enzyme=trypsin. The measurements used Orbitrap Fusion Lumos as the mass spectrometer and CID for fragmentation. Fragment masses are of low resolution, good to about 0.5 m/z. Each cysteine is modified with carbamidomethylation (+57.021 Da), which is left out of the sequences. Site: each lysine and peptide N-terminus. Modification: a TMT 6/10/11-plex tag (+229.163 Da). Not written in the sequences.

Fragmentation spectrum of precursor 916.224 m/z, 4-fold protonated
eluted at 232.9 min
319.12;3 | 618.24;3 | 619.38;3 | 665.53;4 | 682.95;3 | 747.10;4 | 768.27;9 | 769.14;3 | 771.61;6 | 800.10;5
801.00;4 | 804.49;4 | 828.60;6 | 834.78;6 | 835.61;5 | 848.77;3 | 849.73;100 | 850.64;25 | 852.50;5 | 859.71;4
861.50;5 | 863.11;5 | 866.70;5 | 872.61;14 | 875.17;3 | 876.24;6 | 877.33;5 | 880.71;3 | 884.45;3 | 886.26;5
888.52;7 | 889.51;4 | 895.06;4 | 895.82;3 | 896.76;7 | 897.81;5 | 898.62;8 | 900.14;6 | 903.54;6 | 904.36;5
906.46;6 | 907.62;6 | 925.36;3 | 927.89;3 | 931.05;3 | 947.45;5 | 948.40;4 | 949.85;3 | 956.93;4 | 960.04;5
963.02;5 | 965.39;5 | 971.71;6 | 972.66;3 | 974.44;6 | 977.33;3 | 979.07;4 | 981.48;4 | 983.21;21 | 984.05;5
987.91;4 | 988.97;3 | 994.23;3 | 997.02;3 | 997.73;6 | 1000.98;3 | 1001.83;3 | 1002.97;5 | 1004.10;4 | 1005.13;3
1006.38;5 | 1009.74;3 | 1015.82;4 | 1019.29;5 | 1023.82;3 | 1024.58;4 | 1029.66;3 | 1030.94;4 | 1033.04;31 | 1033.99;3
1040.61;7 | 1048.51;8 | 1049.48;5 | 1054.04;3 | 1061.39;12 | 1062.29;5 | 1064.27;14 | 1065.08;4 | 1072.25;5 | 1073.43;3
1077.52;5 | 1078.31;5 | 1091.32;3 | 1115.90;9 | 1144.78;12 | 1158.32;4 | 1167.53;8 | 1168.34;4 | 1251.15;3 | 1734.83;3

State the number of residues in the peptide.
It has 29 residues.

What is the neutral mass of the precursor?
The value is 3660.867 Da, the product of (m/z − 1.00728) and 4.

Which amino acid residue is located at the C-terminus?
Arginine (R)

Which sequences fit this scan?
1) KSDLFQEDLYPPTAGPDPALTAEEWLSGR (confidence 99%)

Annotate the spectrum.
y3 +SGR: 319.12
y5 +WL: 618.24
y8 +AEE: 947.45
y9 +T: 1048.51
y15^2+: 800.10
y19^2+: 983.21
y20^2+ +Y: 1064.27
b9^2+: 768.27
b10^2+ +Y: 849.73
b14^2+: 1033.04
b15^2+ +G: 1061.39
b17^2+ +PD: 1167.53
y8 isotope: 948.40
y9 isotope: 1049.48

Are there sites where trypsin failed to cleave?
Yes; the enzyme missed 1, after K1.

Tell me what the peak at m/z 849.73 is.
The peak at m/z 849.73 is b10^2+: the first 10 residues (KSDLFQEDLY), charge 2+.

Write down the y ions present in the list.
y3, y5, y8, y9, y15, y19 and y20.

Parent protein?
Coronin-1A (Coro1a, Q91ZN1), residues 355 to 383.